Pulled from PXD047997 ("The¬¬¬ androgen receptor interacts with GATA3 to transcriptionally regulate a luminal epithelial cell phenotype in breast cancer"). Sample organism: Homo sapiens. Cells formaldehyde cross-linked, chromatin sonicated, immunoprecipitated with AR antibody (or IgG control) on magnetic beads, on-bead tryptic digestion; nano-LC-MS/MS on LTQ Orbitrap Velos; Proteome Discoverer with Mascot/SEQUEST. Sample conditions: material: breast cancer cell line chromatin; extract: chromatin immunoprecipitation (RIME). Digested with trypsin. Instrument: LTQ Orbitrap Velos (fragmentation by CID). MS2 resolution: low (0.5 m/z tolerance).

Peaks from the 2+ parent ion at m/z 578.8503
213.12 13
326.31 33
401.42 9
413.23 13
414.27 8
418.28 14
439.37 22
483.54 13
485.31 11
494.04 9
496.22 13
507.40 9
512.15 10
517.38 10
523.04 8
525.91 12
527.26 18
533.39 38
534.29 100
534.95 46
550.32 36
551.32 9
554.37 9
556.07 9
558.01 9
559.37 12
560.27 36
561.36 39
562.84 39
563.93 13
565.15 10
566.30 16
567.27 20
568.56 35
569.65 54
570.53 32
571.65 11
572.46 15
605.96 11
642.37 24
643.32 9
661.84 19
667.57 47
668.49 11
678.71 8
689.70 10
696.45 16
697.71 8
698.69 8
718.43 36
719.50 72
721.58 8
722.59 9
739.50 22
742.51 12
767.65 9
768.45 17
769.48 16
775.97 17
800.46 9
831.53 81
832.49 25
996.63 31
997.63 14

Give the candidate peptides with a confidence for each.
VIIIGSGVSGLAA (99%)

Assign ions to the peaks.
| m/z | ion |
|---|---|
| 213.12 | b2 |
| 326.31 | b3 |
| 418.28 | y5 |
| 439.37 | b4 |
| 517.38 | y6 |
| 569.65 | prec-H2O^2+ |
| 718.43 | y9 |
| 721.58 | b8-H2O |
| 739.50 | b8 |
| 831.53 | y10 |
| 832.49 | y10 isotope |
| 996.63 | b11 |
| 997.63 | b11 isotope |